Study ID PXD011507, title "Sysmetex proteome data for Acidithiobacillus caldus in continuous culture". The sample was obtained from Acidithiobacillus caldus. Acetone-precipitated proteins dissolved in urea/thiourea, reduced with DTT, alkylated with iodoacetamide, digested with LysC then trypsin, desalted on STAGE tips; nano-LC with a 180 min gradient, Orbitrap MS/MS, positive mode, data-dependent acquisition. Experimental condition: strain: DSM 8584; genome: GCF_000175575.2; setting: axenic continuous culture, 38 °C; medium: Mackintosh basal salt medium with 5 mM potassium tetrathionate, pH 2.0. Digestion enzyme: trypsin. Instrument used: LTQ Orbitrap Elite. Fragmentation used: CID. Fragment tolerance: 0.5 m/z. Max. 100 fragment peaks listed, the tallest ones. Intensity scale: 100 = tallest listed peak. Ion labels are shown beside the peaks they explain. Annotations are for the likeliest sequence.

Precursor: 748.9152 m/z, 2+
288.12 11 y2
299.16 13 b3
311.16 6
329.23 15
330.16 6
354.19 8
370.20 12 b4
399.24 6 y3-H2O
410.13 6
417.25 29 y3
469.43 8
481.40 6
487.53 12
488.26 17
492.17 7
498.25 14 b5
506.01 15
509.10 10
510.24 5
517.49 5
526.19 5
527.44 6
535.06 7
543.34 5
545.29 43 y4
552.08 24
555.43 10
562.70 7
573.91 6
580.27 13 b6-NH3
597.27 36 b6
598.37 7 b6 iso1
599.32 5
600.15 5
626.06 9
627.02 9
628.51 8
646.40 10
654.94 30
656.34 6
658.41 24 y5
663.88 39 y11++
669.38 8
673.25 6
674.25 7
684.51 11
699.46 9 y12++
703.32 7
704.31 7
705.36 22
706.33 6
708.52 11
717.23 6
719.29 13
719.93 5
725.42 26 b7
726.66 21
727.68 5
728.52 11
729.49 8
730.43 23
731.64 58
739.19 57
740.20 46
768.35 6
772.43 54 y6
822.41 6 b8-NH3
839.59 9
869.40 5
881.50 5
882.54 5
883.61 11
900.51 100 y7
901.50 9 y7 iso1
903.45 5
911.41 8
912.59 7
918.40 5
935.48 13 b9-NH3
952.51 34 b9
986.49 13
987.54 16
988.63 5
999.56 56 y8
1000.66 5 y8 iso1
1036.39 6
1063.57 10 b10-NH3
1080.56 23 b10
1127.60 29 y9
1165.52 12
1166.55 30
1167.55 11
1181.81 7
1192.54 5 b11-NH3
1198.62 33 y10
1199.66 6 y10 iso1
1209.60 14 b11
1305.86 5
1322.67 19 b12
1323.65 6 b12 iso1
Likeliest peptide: VAQAQVQNLQELR, almost certain
Modifications: none
Mass error: +3.4 ppm
Explained intensity: 47%
Neutral mass: 1495.816 Da
Residues whose order the peaks leave open: none